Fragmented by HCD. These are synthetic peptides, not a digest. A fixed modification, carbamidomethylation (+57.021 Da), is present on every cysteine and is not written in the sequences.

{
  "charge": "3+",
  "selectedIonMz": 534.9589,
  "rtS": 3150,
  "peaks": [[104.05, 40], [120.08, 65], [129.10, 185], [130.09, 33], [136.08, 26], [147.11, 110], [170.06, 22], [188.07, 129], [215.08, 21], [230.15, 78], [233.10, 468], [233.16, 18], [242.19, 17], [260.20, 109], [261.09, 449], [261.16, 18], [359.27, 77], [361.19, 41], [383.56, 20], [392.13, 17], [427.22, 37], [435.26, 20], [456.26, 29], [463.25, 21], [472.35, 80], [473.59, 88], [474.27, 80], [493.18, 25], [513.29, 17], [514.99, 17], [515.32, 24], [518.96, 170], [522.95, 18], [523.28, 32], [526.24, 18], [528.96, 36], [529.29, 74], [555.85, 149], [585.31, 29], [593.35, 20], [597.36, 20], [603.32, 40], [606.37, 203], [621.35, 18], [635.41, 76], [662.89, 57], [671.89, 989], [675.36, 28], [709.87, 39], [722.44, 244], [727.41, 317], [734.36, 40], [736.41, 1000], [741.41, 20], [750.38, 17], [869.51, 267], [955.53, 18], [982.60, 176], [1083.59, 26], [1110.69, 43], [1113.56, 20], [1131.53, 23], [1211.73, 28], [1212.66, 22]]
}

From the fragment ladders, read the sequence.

At charge 3+, a precursor m/z of 534.9589 gives a neutral mass of 1601.855 Da.

The y series goes from the C-terminus, and its starting value is water plus a proton (19.018):
y1 147.11: +128.09 = K
y2 260.20: +113.09 = L/I
y3 359.27: +99.07 = V
y4 472.35: +113.08 = L/I
y5 635.41: +163.06 = Y
y6 722.44: +87.03 = S
y7 869.51: +147.07 = F
y8 982.60: +113.09 = L/I
y9 1110.69: +128.09 = K
y10 1211.73: +101.04 = T
Interval from the last y ion to the full peptide (MH+): 391.13 = a gap, left open

b-ion ladder, read starting at the N-terminus, from a single proton (1.007):
b2 261.09: +260.08 = tentatively E + M, order unknown
b3 392.13: +131.04 = M
b4 493.18: +101.05 = T
b6 734.36: +241.18 = tentatively K + L/I, order unknown

These singly charged ions give only part of the sequence: <260.08>MTKLFSYLVLK. L stands for leucine or isoleucine, which have the same mass.

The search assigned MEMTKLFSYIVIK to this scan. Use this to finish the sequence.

ME weighs 260.083, for the gap of 260.08.
Total: 1601.856 Da calculated, 1601.855 Da from the precursor.

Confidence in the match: high
Fragment ions:
imm(M) 104.05
imm(F) 120.08
y(1)-H2O+ 129.10
y(1)-NH3+ 130.09
imm(Y) 136.08
y(1)+ 147.11
int. TK 230.15
a(2)+ 233.10
int. LF-CO 233.16
y(2)-H2O+ 242.19
y(2)+ 260.20
b(2)+ 261.09
int. LF 261.16
y(3)+ 359.27
int. MTK 361.19
b(3)+ 392.13
y(7)++ 435.26
int. SYIV 463.25
y(4)+ 472.35
int. MTKL 474.27
b(4)+ 493.18
parent-H2O+++ 528.96
parent-NH3+++ 529.29
y(9)++ 555.85
y(10)++ 606.37
y(5)+ 635.41
y(11)-H2O++ 662.89
y(11)++ 671.89
y(6)+ 722.44
y(12)-H2O++ 727.41
b(6)+ 734.36
y(12)++ 736.41
y(7)+ 869.51
y(8)+ 982.60
y(9)+ 1110.69
y(10)+ 1211.73